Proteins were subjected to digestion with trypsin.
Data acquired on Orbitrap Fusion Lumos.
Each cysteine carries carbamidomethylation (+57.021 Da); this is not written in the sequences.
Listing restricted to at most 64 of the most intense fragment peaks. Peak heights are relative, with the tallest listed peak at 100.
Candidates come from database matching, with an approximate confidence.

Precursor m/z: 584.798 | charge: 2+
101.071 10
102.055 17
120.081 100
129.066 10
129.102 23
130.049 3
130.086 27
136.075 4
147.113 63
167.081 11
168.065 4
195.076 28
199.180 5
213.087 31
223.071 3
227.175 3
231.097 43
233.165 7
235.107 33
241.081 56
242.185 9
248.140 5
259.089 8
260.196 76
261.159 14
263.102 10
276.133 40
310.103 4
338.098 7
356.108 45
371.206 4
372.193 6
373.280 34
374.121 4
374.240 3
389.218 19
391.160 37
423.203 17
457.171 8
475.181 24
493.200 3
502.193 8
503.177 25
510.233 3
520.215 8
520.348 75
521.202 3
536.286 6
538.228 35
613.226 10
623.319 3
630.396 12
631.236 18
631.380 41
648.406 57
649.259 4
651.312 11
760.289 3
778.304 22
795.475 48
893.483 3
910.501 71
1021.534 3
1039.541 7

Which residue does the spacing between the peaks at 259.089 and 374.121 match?
The distance between the peaks is 115.032, which fits the residue mass of aspartate (D), 115.027.

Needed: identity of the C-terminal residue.
Lysine (K).

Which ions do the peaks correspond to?
147.11: y1
260.20: y2
373.28: y3
520.35: y4
648.41: y5
795.48: y6
910.50: y7
1039.54: y8
259.09: b2
374.12: b3
129.10: y1-H2O
130.09: y1-NH3
242.19: y2-H2O
631.38: y5-NH3
893.48: y7-NH3
1021.53: y8-H2O
241.08: b2-H2O
356.11: b3-H2O
503.18: b4-H2O
631.24: b5-H2O
778.30: b6-H2O
102.06: a1
231.10: a2
199.18: internal IL-CO
227.18: internal IL
233.17: internal FI-CO
235.11: internal DF-CO
248.14: internal FQ-CO
261.16: internal FI
263.10: internal DF
276.13: internal FQ
374.24: internal FIL
389.22: internal QFI
391.16: internal DFQ
423.20: internal FQF
536.29: internal FQFI
538.23: internal DFQF
101.07: imm Q
120.08: imm F

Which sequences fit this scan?
EEDFQFILK (confidence 99%)

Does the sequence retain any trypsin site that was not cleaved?
No site was missed.

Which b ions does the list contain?
b2 and b3.